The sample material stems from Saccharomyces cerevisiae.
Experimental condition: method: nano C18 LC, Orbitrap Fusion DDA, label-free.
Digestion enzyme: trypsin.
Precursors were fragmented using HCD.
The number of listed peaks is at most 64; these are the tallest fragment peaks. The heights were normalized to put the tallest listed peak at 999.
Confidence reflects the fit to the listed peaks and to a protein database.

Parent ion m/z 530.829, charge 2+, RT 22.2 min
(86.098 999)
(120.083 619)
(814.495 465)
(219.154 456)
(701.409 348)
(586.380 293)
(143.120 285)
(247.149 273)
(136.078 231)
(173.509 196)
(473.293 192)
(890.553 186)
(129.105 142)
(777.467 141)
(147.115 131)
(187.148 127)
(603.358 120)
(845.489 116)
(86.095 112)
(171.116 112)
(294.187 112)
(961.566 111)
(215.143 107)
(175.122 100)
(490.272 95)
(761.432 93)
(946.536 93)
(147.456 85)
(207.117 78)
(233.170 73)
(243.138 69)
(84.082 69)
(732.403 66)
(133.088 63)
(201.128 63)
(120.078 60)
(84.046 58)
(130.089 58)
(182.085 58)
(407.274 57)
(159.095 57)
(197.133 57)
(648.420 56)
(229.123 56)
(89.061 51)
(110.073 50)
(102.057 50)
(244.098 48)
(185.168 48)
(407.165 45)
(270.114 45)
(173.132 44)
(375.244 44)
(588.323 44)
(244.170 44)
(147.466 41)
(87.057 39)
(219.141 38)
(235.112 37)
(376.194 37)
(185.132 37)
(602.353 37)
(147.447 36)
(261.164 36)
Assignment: AVIEQIFLK (0.60)
Precursor neutral mass: 1059.643 Da
Fragment ions:
mz,ion
86.098,L/I immonium
120.083,F immonium
143.120,a2
147.115,y1
171.116,b2
84.082,K-NH3 immonium
84.046,E-H2O immonium
130.089,y1-NH3
648.420,y5